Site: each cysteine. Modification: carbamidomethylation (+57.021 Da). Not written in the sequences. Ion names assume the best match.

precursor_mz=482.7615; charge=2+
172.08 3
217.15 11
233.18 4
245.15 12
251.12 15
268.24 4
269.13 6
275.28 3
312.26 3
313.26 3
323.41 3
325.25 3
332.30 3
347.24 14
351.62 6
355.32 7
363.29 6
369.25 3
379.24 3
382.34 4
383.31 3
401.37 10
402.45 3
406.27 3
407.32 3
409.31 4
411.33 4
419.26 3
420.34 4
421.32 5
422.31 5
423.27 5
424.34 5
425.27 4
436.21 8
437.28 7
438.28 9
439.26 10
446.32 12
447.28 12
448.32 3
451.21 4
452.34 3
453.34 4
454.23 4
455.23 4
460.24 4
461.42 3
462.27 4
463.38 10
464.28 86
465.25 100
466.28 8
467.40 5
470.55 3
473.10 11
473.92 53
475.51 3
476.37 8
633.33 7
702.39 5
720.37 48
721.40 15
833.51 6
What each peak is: 217.15 is a2; 245.15 is b2; 406.27 is y3-NH3; 423.27 is y3; 473.92 is parent-H2O²⁺; 633.33 is y5; 702.39 is y6-H2O; 720.37 is y6; 721.40 is y6 13C; 833.51 is y7
Peptide: MLSPIFEK
Reliability: fairly confident
Mods: none
Calculated mass: 963.5099 Da
Error: -1.5 ppm
Backbone bonds with an ion: 4 of 7
Protein: Thioredoxin (trxA, O51088)
Protein positions: 45-52
Protein's organism: Borreliella burgdorferi
Order not fixed by the main ion series: P4-I5, F6-K8

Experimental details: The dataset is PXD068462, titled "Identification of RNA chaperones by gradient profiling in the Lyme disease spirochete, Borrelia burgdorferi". Organism: Borreliella burgdorferi. Gradient profiling of Borrelia burgdorferi lysate on a glycerol gradient to find RNA-binding proteins that co-sediment with small RNAs and nascent mRNAs. Proteins in each gradient fraction of one lysate were identified by label-free LC-MS/MS; candidate proteins were then tested for RNA chaperone activity in vitro. Sample details: run type: fraction series; strain: B31-5A4; material: cell lysate; medium: BSK-II medium; extract: glycerol gradient 10-40% fraction; fraction: fraction 5. Enzyme: trypsin. Instrument used: LTQ Orbitrap Velos. Fragmentation used: CID. MS2 resolution: low (0.5 m/z tolerance).